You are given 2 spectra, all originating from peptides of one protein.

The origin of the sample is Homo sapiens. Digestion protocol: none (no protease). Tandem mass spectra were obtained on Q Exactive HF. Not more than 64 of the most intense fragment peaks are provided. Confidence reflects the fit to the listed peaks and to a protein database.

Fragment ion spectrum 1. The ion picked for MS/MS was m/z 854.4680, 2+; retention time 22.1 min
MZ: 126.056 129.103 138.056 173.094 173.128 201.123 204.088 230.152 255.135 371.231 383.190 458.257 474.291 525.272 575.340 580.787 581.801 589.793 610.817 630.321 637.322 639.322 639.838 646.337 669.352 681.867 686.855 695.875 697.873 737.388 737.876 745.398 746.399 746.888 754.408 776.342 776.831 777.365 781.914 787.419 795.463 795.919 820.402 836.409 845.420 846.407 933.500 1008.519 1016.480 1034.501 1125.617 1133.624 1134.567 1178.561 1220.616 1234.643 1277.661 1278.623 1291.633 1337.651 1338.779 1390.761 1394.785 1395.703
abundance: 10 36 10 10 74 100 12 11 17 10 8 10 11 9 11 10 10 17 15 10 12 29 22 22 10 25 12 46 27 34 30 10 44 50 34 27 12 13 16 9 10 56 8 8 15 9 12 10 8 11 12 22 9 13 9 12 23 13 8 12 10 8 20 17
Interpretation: TVIGPDGHKEVTKEVV [very strong]
Fragment matches:
173.128 a2
201.123 b2
230.152 int(TK)
371.231 b4
383.190 int(IGPD)
458.257 int(KEVT)
474.291 y4
575.340 y5
669.352 y12++
681.867 b13++
697.873 y13++
737.388 b14-H2O++
737.876 b14-NH3++
745.398 y14-H2O++
746.399 b14++
754.408 y14++
787.419 b15-NH3++
795.919 b15++
1125.617 y10
1234.643 b12

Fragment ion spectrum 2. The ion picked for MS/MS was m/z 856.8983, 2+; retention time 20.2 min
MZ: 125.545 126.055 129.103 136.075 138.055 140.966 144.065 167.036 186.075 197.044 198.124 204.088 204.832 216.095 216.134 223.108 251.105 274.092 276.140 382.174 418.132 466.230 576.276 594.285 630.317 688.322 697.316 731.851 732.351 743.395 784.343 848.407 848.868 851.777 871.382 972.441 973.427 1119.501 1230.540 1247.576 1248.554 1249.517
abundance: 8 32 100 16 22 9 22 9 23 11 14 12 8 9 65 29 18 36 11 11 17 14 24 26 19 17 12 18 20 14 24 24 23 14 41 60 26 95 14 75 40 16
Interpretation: SYSKQFTSSTSYNRG [very strong]
Fragment matches:
136.075 Imm-Y
198.124 int(SK-H2O)
216.134 int(SK)
223.108 a2
251.105 b2
466.230 b4
576.276 b5-H2O
594.285 b5
688.322 y12++
697.316 y6
731.851 y13++
732.351 y13++ isotope
784.343 y7
871.382 y8
972.441 y9
1119.501 y10
1230.540 y11-NH3
1247.576 y11

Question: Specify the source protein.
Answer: Fibrinogen alpha chain (FGA, P02671).

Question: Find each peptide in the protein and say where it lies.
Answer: TVIGPDGHKEVTKEVV (468-483), SYSKQFTSSTSYNRG (578-592).

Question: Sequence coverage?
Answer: Covered residues: 31/866 (4%).